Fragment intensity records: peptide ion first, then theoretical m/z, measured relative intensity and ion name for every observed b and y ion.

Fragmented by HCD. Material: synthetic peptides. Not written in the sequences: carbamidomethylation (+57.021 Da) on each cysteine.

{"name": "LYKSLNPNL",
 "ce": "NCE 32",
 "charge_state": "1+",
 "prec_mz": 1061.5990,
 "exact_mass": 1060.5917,
 "mz_array": [246.145,277.155,343.198,405.250,457.241,492.282,605.366,719.409,785.452,816.461,930.504,948.515],
 "intensity_array": [9,11,83,17,54,39,42,100,21,8,9,13],
 "assignment": ["y2","b2","y3","b3","y4","b4","b5","b6","y7","b7","b8","y8"]}

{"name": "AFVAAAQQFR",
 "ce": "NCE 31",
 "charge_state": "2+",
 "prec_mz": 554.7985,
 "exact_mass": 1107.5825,
 "mz_array": [175.119,219.113,318.181,322.187,325.174,360.693,389.218,396.212,445.746,450.246,460.255,531.293,578.305,649.342,720.379,791.416,890.484],
 "intensity_array": [5,74,35,7,1,3,11,3,5,8,4,2,28,44,65,100,39],
 "assignment": ["y1","b2","b3","y2","y5 2+","y6 2+","b4","y7 2+","y8 2+","y3","b5","b6","y4","y5","y6","y7","y8"]}

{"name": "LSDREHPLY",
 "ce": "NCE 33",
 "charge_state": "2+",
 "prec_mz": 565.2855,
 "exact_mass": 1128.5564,
 "mz_array": [182.081,295.165,369.680,392.218,418.206,472.251,474.749,508.743,601.294,738.353,929.448,1016.480],
 "intensity_array": [6,7,19,16,30,3,13,2,8,100,2,4],
 "assignment": ["y1","y2","b6 2+","y3","b7 2+","b4","b8 2+","y8 2+","b5","b6","y7","y8"]}

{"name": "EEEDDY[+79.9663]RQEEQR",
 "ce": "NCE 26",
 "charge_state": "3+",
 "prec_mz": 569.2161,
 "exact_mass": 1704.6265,
 "mz_array": [175.119,259.092,303.178,423.215,432.220,544.730,561.263,602.243,659.757,689.321,724.278,788.799],
 "intensity_array": [4,8,10,9,14,44,9,53,100,1,67,7],
 "assignment": ["y1","b2","y2","y6 2+","y3","y7 2+","y4","y8 2+","y9 2+","y5","y10 2+","y11 2+"]}

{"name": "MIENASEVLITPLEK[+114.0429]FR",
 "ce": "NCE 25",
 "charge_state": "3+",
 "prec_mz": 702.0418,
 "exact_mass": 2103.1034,
 "mz_array": [175.119,245.132,322.187,374.174,452.256,488.217,502.780,559.322,564.325,615.864,646.286,665.398,693.368,729.919,773.435,775.329,806.452,808.954,865.975,874.398,903.505,930.497,987.039,987.482,1004.552,1100.566,1117.636,1201.613,1230.720,1329.789],
 "intensity_array": [2,24,3,6,50,2,26,2,5,2,1,2,9,1,7,6,5,3,8,20,100,30,5,26,52,5,19,3,10,2],
 "assignment": ["y1","b2","y2","b3","y6 2+","b4","y7 2+","y8 2+","y3","y9 2+","b6","y10 2+","y4","y11 2+","y12 2+","b7","y5","y13 2+","y14 2+","b8","y6","y15 2+","y16 2+","b9","y7","b10","y8","b11","y9","y10"]}

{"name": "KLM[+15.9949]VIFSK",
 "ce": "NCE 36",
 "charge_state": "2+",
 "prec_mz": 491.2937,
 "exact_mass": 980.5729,
 "mz_array": [147.113,234.145,242.186,381.213,389.222,488.290,494.297,593.366,601.374,740.401,748.443,835.475,853.485],
 "intensity_array": [74,100,12,77,12,30,33,21,40,23,12,5,19],
 "assignment": ["y1","y2","b2","y3","b3","b4","y4","y5","b5","y6","b6","b7","y7"]}

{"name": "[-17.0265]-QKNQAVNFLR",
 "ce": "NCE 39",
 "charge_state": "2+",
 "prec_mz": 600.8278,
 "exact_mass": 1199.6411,
 "mz_array": [175.119,240.134,288.203,354.177,435.271,482.236,545.312,549.314,553.273,648.383,652.341,719.420,766.384,847.478,961.521],
 "intensity_array": [61,72,22,35,28,10,3,85,6,89,2,100,1,53,31],
 "assignment": ["y1","b2","y2","b3","y3","b4","y9 2+","y4","b5","y5","b6","y6","b7","y7","y8"]}